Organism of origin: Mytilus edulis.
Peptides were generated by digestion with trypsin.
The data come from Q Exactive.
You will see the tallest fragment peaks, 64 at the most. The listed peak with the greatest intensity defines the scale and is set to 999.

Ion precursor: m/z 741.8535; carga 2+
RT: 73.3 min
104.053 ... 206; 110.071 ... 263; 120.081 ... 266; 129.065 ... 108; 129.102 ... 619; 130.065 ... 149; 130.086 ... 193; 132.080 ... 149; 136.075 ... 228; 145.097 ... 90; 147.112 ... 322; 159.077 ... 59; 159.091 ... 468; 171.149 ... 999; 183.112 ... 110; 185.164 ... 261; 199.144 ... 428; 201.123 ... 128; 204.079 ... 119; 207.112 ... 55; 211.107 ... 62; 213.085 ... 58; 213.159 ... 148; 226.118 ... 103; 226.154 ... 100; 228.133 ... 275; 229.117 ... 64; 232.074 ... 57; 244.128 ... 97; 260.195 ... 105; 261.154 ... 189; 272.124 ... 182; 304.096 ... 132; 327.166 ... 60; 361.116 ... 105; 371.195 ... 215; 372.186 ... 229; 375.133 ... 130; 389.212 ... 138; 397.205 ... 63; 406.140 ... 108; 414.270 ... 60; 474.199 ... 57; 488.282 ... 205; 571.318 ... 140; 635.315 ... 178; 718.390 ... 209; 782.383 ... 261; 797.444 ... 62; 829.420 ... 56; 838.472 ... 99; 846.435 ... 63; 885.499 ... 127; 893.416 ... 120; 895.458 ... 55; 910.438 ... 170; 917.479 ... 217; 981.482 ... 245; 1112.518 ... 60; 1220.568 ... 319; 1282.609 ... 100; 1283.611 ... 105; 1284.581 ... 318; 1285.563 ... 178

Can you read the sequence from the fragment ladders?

The precursor appears at m/z 741.8535 with charge 2+; its neutral mass is 1481.692 Da.

y series from the C-terminal end, starting value H2O + H+ (19.018):
y1 147.112: +128.094 = K
y2 261.154: +114.042 = N
y3 389.212: +128.058 = Q
y4 488.282: +99.070 = V
y5 635.315: +147.033 = M(+15.99)
y6 782.383: +147.068 = F
y7 910.438: +128.055 = Q
y8 981.482: +71.044 = A
y9 1112.518: +131.036 = M
y11 1284.581: +172.063 = a gap, perhaps D + G
Remaining mass between the last y ion and MH+: 198.12 = a gap, perhaps P + T, or V + V

Reading from the N-terminal end, the b series starts at a proton (1.007):
b2 199.144: +198.137 = a gap consistent with V + V
b4 371.195: +172.051 = a gap, perhaps D + G

These singly charged ions give only part of the sequence: [198.137][172.051]MAQFM(ox)VQNK.

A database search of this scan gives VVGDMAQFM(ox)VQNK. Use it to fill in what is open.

VV weighs 198.137, for the gap of 198.137.
GD weighs 172.048, for the gap of 172.051.
The peptide's calculated mass is 1481.701 Da.

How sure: high
Fragment assignments:
y1: 147.112
y2: 261.154
y3: 389.212
y4: 488.282
y5: 635.315
y6: 782.383
y7: 910.438
y8: 981.482
y9: 1112.518
y11: 1284.581
b2: 199.144
b4: 371.195
y1-H2O: 129.102
y1-NH3: 130.086
y2-NH3: 244.128
y3-NH3: 372.186
y5-CH4SO: 571.318
y6-CH4SO: 718.390
y7-NH3: 893.416
y8-CH4SO: 917.479
y11-CH4SO: 1220.568
a2: 171.149
VQ internal: 228.133
VGD internal: 272.124
GDM internal: 304.096
GDMA internal: 375.133
Imm-M: 104.053
Imm-F: 120.081